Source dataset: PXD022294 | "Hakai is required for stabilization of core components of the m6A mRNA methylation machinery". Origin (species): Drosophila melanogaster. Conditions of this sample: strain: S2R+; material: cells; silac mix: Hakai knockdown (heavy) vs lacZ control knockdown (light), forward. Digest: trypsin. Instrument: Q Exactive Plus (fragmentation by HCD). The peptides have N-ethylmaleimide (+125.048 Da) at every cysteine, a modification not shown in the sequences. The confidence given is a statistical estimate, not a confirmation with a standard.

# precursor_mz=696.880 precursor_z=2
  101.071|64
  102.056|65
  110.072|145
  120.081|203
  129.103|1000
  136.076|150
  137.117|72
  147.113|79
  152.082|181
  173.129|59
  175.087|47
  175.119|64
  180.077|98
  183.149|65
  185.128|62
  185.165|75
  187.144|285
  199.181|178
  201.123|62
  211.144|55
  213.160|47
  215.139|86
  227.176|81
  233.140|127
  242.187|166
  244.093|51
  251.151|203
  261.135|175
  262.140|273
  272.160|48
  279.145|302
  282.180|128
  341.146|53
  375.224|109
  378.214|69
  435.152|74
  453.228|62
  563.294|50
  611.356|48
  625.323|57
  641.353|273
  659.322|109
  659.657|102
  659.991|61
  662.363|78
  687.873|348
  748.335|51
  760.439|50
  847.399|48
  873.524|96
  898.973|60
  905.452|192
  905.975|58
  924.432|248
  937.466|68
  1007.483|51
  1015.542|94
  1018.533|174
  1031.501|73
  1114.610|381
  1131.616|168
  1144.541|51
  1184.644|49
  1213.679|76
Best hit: (ac)-HVVNAVNEILKD (80%)
Measured neutral mass: 1391.745 Da
Interpreted peaks:
  101.071|64 ?
  102.056|65 immonium E
  110.072|145 immonium H
  120.081|203 ?
  129.103|1000 ?
  136.076|150 ?
  137.117|72 ?
  147.113|79 ?
  152.082|181 a1
  173.129|59 ?
  175.087|47 ?
  175.119|64 ?
  180.077|98 b1
  183.149|65 ?
  185.128|62 ?
  185.165|75 ?
  187.144|285 ?
  199.181|178 ?
  201.123|62 ?
  211.144|55 ?
  213.160|47 ?
  215.139|86 ?
  227.176|81 ?
  233.140|127 ?
  242.187|166 ?
  244.093|51 ?
  251.151|203 a2
  261.135|175 b2-H2O
  262.140|273 y2
  272.160|48 ?
  279.145|302 b2
  282.180|128 ?
  341.146|53 ?
  375.224|109 y3
  378.214|69 b3
  435.152|74 ?
  453.228|62 b8 2+
  563.294|50 b5
  611.356|48 ?
  625.323|57 ?
  641.353|273 ?
  659.322|109 ?
  659.657|102 ?
  659.991|61 ?
  662.363|78 b6
  687.873|348 precursor-H2O 2+
  748.335|51 ?
  760.439|50 ?
  847.399|48 ?
  873.524|96 ?
  898.973|60 ?
  905.452|192 b8
  905.975|58 ?
  924.432|248 ?
  937.466|68 ?
  1007.483|51 ?
  1015.542|94 y9
  1018.533|174 b9
  1031.501|73 ?
  1114.610|381 y10
  1131.616|168 b10
  1144.541|51 ?
  1184.644|49 ?
  1213.679|76 y11